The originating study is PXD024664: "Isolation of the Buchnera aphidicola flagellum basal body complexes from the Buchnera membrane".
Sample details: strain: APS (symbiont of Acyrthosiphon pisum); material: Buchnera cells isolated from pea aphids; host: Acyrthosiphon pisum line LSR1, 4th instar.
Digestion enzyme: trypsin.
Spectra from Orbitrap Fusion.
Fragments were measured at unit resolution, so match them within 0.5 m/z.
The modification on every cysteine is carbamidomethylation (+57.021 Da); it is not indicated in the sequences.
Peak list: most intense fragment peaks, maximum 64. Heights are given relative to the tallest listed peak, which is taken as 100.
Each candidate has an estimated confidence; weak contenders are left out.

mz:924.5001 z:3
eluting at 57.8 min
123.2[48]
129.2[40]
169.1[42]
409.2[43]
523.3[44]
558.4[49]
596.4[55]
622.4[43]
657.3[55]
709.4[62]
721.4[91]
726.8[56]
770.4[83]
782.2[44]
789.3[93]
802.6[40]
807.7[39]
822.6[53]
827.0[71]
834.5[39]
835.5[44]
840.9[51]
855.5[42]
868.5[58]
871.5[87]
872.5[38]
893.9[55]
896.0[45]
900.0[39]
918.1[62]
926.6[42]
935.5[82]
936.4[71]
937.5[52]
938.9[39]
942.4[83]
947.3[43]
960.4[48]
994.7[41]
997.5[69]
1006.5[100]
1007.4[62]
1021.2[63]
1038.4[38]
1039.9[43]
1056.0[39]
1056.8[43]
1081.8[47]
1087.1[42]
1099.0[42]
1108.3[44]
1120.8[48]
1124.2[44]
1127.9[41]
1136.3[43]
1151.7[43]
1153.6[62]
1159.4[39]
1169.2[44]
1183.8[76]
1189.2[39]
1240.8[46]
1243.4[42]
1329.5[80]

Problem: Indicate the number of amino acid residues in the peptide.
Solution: 26 residues in total.

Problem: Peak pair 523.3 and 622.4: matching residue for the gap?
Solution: The distance between the peaks is 99.1, which fits the residue mass of valine (V), 99.1.

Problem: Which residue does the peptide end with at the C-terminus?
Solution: That is arginine (R).

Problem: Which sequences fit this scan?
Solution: SGKPLLIISEDLEGEALATLVVNSM[Oxidation]R (almost certain)

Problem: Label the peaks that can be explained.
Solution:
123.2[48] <unknown>
129.2[40] <unknown>
169.1[42] <unknown>
409.2[43] <y3>
523.3[44] <y4>
558.4[49] <unknown>
596.4[55] <b6>
622.4[43] <y5>
657.3[55] <unknown>
709.4[62] <b7>
721.4[91] <y6>
726.8[56] <b14++>
770.4[83] <unknown>
782.2[44] <unknown>
789.3[93] <unknown>
802.6[40] <unknown>
807.7[39] <unknown>
822.6[53] <b8>
827.0[71] <b16++>
834.5[39] <y7>
835.5[44] <unknown>
840.9[51] <unknown>
855.5[42] <unknown>
868.5[58] <unknown>
871.5[87] <unknown>
872.5[38] <unknown>
893.9[55] <unknown>
896.0[45] <unknown>
900.0[39] <unknown>
918.1[62] <unknown>
926.6[42] <unknown>
935.5[82] <y8>
936.4[71] <unknown>
937.5[52] <unknown>
938.9[39] <unknown>
942.4[83] <unknown>
947.3[43] <unknown>
960.4[48] <unknown>
994.7[41] <unknown>
997.5[69] <unknown>
1006.5[100] <y9>
1007.4[62] <y9 M+1>
1021.2[63] <unknown>
1038.4[38] <unknown>
1039.9[43] <unknown>
1056.0[39] <unknown>
1056.8[43] <unknown>
1081.8[47] <unknown>
1087.1[42] <unknown>
1099.0[42] <unknown>
1108.3[44] <unknown>
1120.8[48] <unknown>
1124.2[44] <unknown>
1127.9[41] <unknown>
1136.3[43] <unknown>
1151.7[43] <unknown>
1153.6[62] <b11>
1159.4[39] <unknown>
1169.2[44] <unknown>
1183.8[76] <unknown>
1189.2[39] <unknown>
1240.8[46] <unknown>
1243.4[42] <unknown>
1329.5[80] <unknown>

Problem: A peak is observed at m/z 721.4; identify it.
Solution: That's y6 at m/z 721.4, in other words the last 6 residues (VVNSMR), charge 1+.

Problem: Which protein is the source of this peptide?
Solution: Chaperonin GroEL (groEL, P25750), residues 243 to 268.

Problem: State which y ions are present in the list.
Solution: y3, y4, y5, y6, y7, y8 and y9.